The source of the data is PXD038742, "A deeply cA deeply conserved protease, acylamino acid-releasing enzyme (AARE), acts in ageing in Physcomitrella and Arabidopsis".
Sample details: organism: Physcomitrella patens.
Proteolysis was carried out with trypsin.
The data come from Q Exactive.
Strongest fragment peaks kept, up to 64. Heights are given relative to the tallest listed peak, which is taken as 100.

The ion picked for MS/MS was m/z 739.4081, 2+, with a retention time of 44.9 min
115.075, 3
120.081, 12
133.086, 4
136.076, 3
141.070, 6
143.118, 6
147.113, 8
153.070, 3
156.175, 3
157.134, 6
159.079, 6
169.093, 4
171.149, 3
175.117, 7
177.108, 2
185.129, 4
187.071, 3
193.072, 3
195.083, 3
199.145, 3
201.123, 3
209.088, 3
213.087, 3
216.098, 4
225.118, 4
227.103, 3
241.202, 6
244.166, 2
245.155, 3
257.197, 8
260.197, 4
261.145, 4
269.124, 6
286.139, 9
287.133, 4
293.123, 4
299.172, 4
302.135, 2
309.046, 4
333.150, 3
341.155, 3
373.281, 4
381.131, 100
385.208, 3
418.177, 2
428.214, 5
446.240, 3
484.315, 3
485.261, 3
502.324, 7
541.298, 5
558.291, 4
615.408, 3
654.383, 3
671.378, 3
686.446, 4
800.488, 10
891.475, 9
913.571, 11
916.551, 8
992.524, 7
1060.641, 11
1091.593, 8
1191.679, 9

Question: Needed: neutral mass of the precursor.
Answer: The m/z less the proton mass (1.00728), all multiplied by 2, is 1476.802 Da.

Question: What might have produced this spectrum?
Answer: ASQMFLNAIEILK (confidence 99%)

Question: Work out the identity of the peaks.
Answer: 120.081: immonium F, 1060.641: y9, 913.571: y8, 800.488: y7, 1191.679: y10, 147.113: y1, 502.324: y4, 269.124: b3-H2O, 159.079: b2, 428.214: NAIE internal, 287.133: b3, 260.197: y2, 299.172: LNA internal, 686.446: y6, 373.281: y3, 615.408: y5, 446.240: FLNA internal, 484.315: y4-H2O, 418.177: b4

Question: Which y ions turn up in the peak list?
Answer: y1, y2, y3, y4, y5, y6, y7, y8, y9 and y10.